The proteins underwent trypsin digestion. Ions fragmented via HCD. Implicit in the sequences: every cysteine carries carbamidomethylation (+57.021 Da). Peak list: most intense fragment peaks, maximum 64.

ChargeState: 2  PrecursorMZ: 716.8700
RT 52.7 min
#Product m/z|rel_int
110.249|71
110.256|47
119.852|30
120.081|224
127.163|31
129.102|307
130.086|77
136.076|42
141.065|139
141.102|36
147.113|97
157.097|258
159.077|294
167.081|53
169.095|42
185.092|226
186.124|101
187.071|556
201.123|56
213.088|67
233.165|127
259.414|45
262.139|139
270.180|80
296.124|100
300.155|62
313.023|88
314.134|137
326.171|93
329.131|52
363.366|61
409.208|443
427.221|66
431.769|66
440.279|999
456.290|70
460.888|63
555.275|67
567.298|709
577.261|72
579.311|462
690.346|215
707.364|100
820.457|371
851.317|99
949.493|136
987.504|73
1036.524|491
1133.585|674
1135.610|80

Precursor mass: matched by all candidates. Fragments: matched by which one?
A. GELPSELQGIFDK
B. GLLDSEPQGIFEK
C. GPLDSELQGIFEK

(A)

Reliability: almost certain
Annotated peaks: Imm-F (120.081) | y1-H2O (129.102) | y1-NH3 (130.086) | y1 (147.113) | internal-PS-CO (157.097) | a2 (159.077) | internal-PS-H2O (167.081) | internal-PS (185.092) | b2 (187.071) | y2 (262.139) | internal-PSE-H2O (296.124) | b3 (300.155) | internal-PSE (314.134) | y3 (409.208) | internal-ELPS (427.221) | internal-PSELQ (555.275) | y10++ (567.298) | y5 (579.311) | y6-NH3 (690.346) | y6 (707.364) | y7 (820.457) | y8 (949.493) | y9 (1036.524) | y10 (1133.585)